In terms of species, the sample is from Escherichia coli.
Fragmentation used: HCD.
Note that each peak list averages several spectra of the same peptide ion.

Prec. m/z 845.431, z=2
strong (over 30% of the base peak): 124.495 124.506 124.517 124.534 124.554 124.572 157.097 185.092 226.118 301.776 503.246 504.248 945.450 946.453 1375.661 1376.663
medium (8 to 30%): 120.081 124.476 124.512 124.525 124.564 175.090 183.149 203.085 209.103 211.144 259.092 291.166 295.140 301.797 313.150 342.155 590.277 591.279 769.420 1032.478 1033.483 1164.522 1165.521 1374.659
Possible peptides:
#1 EELSNSQELLETGIK (low)
Interpreted peaks: b2 = 259.092